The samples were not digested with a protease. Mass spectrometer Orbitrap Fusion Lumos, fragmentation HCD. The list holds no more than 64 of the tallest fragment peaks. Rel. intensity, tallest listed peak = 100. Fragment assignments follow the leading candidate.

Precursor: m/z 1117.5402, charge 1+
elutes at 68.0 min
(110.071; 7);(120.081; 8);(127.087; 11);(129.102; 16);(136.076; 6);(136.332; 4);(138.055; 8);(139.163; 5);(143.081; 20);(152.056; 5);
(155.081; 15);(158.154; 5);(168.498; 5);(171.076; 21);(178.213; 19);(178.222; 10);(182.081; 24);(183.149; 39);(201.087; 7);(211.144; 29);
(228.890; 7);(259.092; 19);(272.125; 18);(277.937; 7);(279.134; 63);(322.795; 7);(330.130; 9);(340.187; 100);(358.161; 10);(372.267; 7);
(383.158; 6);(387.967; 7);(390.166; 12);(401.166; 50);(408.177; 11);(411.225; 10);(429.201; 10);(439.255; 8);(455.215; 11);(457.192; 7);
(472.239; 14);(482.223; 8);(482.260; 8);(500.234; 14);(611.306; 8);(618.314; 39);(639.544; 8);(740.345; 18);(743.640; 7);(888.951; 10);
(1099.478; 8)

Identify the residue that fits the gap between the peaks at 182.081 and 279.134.
The spacing comes out at 97.053. That corresponds to proline (P), residue mass 97.053.

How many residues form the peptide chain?
It contains 10 residues.

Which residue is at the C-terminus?
Tyrosine (Y).

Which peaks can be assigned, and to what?
m/z 182.081: y1 +Y
m/z 279.134: y2 +P
m/z 408.177: y3 +E
m/z 618.314: y5 +PI
m/z 143.081: b2 +AA
m/z 272.125: b3 +E
m/z 401.166: b4 +E
m/z 500.234: b5 +V
m/z 390.166: y3-H2O
m/z 482.223: b5-H2O
m/z 472.239: a5
m/z 330.130: int. AEE
m/z 340.187: int. PIE
m/z 358.161: int. EEV
m/z 429.201: int. AEEV
m/z 439.255: int. EVPI
m/z 455.215: int. EEVP
m/z 136.076: Imm-Y

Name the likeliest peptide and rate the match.
AAEEVPIEPY
ID confidence: 99%

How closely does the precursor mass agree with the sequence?
m/z calculated: 1117.5412. Resulting error: -0.9 ppm.

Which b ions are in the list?
b2, b3, b4 and b5.